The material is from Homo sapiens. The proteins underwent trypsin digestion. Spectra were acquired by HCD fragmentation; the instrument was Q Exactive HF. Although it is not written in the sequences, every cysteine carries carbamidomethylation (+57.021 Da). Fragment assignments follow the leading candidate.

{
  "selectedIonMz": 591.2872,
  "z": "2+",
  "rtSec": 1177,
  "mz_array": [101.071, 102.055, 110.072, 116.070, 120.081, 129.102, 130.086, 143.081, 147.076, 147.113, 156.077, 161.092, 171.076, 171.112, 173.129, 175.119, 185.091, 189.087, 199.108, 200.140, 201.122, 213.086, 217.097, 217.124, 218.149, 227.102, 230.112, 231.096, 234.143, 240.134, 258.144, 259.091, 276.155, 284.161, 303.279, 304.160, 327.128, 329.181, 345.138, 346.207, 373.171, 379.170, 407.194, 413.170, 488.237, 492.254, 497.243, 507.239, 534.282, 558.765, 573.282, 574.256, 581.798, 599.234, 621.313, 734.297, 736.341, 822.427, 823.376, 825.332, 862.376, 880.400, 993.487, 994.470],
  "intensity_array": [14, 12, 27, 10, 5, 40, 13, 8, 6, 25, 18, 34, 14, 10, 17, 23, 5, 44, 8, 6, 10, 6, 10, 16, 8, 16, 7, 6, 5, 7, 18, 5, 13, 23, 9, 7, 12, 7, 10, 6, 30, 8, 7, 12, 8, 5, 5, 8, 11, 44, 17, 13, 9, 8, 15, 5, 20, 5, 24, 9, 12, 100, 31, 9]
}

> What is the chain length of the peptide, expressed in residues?
12 amino acid residues.

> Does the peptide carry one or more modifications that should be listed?
Modifications to report: none.

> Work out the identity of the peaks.
* 147.113 = y1 +K
* 218.149 = y2 +A
* 346.207 = y3 +Q
* 534.282 = y5 +ST
* 621.313 = y6 +S
* 736.341 = y7 +D
* 823.376 = y8 +S
* 880.400 = y9 +G
* 993.487 = y10 +L
* 497.243 = y10 2+
* 189.087 = b2 +TS
* 129.102 = y1-H2O
* 130.086 = y1-NH3
* 200.140 = y2-H2O
* 201.122 = y2-NH3
* 329.181 = y3-NH3
* 862.376 = y9-H2O
* 488.237 = y10-H2O 2+
* 171.076 = b2-H2O
* 284.161 = b3-H2O
* 161.092 = a2
* 171.112 = internal LG
* 230.112 = internal TQ
* 240.134 = internal SLG-H2O
* 258.144 = internal SLG
* 373.171 = internal LGSD
* 101.071 = imm(Q)

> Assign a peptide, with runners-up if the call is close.
TSLGSDSSTQAK 0.99

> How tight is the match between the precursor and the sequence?
Calc. m/z 591.2859, error +2.3 ppm.

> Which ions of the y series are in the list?
y1, y2, y3, y5, y6, y7, y8, y9 and y10.

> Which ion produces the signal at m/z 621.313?
That's y6 at m/z 621.313, in other words the last 6 residues (SSTQAK), charge 1+.